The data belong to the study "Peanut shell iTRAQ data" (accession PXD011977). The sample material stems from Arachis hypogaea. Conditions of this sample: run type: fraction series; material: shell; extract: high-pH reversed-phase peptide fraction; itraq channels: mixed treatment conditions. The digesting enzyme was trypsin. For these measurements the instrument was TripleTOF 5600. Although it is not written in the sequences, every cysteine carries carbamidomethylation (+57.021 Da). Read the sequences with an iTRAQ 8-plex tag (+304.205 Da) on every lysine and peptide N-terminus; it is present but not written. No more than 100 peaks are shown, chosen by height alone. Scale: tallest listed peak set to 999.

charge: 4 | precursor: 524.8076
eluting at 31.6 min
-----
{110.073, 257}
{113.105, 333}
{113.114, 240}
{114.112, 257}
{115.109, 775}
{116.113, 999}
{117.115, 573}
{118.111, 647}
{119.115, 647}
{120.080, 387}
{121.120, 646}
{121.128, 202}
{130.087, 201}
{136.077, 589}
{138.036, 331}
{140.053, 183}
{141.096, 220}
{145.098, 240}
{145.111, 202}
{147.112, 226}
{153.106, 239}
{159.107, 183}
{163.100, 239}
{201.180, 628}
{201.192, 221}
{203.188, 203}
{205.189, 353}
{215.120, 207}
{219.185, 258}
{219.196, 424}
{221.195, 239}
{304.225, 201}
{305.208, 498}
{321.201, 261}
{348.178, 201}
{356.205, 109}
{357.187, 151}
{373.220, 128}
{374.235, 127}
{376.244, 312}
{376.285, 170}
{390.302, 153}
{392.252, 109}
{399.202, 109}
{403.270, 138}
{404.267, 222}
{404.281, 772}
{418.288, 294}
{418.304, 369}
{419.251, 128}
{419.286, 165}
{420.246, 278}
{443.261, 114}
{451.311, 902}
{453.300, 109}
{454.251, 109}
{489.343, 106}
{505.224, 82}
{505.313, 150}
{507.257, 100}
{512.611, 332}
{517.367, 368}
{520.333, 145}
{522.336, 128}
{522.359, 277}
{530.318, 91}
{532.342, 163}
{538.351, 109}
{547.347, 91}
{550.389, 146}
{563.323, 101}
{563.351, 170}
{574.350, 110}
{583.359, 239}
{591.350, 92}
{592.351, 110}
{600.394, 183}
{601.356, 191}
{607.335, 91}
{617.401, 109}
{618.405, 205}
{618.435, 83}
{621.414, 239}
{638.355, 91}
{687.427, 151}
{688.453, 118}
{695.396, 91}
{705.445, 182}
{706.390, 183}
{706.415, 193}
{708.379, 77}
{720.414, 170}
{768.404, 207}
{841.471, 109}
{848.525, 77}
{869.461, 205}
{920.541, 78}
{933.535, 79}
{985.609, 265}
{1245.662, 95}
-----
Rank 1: VITSLDAGDSIVVAK, almost certain, 99%
Monoisotopic mass: 2095.2350 Da
Mass error: -16.1 ppm
Bond coverage: 7 of 14
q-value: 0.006
Neutral mass: 2095.201 Da
Residues whose order the peaks leave open: L5-V12
Fragment matches: reporter at 113.105, reporter at 113.114, reporter at 114.112, reporter at 115.109, reporter at 116.113, reporter at 117.115, reporter at 118.111, reporter at 119.115, reporter at 121.120, a1 at 376.285, b1 at 404.281, y1 at 451.311, b2 at 517.367, y2 at 522.359, b3-H2O at 600.394, b3 at 618.405, y3 at 621.414, b4-H2O at 687.427, b4 at 705.445, b10-H2O at 1245.662